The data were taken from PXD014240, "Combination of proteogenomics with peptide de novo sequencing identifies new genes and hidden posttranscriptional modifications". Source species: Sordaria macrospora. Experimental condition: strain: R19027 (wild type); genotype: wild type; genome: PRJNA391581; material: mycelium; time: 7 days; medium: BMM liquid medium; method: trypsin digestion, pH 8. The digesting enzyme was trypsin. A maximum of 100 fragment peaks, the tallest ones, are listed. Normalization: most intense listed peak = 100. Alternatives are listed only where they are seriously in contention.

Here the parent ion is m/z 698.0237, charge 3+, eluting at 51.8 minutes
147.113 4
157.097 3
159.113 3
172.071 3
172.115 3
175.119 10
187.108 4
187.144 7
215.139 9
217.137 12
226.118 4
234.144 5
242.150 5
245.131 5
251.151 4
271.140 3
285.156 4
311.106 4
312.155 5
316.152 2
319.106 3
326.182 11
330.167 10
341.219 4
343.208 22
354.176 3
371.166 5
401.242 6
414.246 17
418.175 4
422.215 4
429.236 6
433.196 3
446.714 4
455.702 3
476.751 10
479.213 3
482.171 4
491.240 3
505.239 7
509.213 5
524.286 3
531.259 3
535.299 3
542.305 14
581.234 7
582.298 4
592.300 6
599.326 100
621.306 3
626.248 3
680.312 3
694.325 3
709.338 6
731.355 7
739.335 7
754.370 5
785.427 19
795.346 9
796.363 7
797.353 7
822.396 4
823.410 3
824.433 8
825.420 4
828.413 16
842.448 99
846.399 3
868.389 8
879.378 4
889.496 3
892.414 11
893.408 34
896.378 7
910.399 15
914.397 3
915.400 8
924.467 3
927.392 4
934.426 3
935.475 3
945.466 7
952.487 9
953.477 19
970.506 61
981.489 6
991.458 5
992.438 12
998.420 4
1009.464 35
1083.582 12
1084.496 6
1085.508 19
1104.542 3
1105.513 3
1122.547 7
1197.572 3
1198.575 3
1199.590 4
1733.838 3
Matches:
#1 ITDVYM[+15.9949]GNVLQGSVGQAPAR [99%]
Modified residues: oxidation on M6 | Calculated monoisotopic mass: 2091.0419 Da | Precursor error: +3.5 ppm | Matched intensity: 68% | Bond coverage: 16 of 19 | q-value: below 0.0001 | Organism: Sordaria macrospora | Residues whose order the peaks leave open: I1-T2, S13-V14, P18-A19
Peak annotations: [(175.119, "y1"), (343.208, "y3"), (414.246, "y4"), (542.305, "y5"), (599.326, "y6"), (785.427, "y8"), (842.448, "y9"), (970.506, "y10"), (1083.582, "y11"), (215.139, "b2"), (330.167, "b3"), (429.236, "b4"), (592.300, "b5"), (739.335, "b6"), (796.363, "b7"), (910.399, "b8"), (1009.464, "b9"), (1122.547, "b10"), (326.182, "y3-NH3"), (582.298, "y6-NH3"), (824.433, "y9-H2O"), (825.420, "y9-NH3"), (952.487, "y10-H2O"), (953.477, "y10-NH3"), (476.751, "y10-H2O(2+)"), (823.410, "y16-H2O(2+)"), (312.155, "b3-H2O"), (846.399, "b8-CH4SO"), (945.466, "b9-CH4SO"), (991.458, "b9-H2O"), (992.438, "b9-NH3"), (1104.542, "b10-H2O"), (1105.513, "b10-NH3"), (187.144, "a2"), (401.242, "a4"), (157.097, "internal-VG"), (159.113, "internal-SV-CO"), (172.071, "internal-GN"), (187.108, "internal-SV"), (242.150, "internal-LQ"), (271.140, "internal-GNV"), (311.106, "internal-YM[+15.9949]"), (316.152, "internal-TDV"), (319.106, "internal-M[+15.9949]GN"), (341.219, "internal-VLQ"), (354.176, "internal-GQAP"), (418.175, "internal-M[+15.9949]GNV"), (479.213, "internal-TDVY"), (482.171, "internal-YM[+15.9949]GN")]
Probably mixed in: AVGGHIGTEFDLPSSGIM[+15.9949]ER, 3+, precursor 697.00. Ions: b4 285.156, b5 422.215, b6 535.299, y5 621.306, y8 892.414